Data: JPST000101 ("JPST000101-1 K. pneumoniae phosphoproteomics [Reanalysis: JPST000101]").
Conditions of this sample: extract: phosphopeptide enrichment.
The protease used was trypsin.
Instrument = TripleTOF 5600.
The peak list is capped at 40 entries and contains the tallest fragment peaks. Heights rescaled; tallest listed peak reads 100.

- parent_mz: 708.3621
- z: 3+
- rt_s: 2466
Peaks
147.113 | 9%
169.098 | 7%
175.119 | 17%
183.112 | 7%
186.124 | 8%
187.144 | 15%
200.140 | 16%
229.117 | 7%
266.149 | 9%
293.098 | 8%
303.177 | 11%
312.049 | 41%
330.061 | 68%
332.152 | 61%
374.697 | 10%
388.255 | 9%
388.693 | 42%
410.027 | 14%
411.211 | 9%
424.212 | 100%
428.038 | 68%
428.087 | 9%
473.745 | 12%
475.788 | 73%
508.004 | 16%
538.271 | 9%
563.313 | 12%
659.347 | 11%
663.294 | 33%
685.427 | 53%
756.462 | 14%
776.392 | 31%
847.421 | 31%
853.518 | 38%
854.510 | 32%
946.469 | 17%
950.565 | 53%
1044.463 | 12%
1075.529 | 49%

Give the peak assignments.
147.113 y1+ +K, 388.255 y3+ +LQ, 685.427 y6+ +PTV, 756.462 y7+ +A, 853.518 y8+ +P, 950.565 y9+ +P, 475.788 y9++, 1044.463 b9+, 411.211 b4-H3PO4+, 663.294 b6-H3PO4+, 332.152 b6-H3PO4++, 388.693 b7-H3PO4++, 847.421 b8-H3PO4+, 424.212 b8-H3PO4++, 473.745 b9-H3PO4++, 1075.529 b10-H3PO4+, 538.271 b10-H3PO4++, 169.098 internal PA, 229.117 internal DL, 266.149 internal PPA

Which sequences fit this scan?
{"T[+79.9663]GNRHDLAVEPPAPTVLQK": "99%"}